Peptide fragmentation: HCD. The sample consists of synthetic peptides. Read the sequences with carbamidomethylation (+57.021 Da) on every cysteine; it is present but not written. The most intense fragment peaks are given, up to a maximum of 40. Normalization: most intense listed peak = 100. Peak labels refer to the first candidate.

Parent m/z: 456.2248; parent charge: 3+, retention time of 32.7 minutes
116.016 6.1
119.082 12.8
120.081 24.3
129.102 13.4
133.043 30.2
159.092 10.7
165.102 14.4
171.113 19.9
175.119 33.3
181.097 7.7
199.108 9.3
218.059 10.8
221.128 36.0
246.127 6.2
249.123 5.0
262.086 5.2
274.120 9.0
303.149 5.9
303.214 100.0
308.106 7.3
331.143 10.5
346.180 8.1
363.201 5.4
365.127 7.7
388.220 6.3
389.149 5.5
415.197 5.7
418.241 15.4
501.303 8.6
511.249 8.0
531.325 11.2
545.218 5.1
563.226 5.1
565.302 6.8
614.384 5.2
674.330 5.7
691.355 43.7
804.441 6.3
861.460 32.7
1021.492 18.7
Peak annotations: immonium F at 120.081 | immonium C(cam) at 133.043 | a(2)+ at 171.113 | y(1)+ at 175.119 | b(2)-H2O+ at 181.097 | b(2)+ at 199.108 | int(CG) at 218.059 | int(TF-CO) at 221.128 | int(IC-CO) at 246.127 | int(TF) at 249.123 | int(IC) at 274.120 | y(2)+ at 303.214 | int(FC) at 308.106 | int(CGI) at 331.143 | b(3)+ at 346.180 | int(FCG) at 365.127 | int(CLD) at 389.149 | y(3)+ at 418.241 | y(8)++ at 511.249 | y(4)+ at 531.325 | b(5)-H2O+ at 545.218 | b(5)+ at 563.226 | y(5)-NH3+ at 674.330 | y(5)+ at 691.355 | y(6)+ at 804.441 | y(7)+ at 861.460 | y(8)+ at 1021.492
Peptide call: PTFCGICLDKR
Confidence: 99%
Error: -0.6 ppm; Intensity explained: 82%; Cleavages seen: 9 of 10; Observed mass: 1365.653 Da; Order not fixed by the main ion series: P1-T2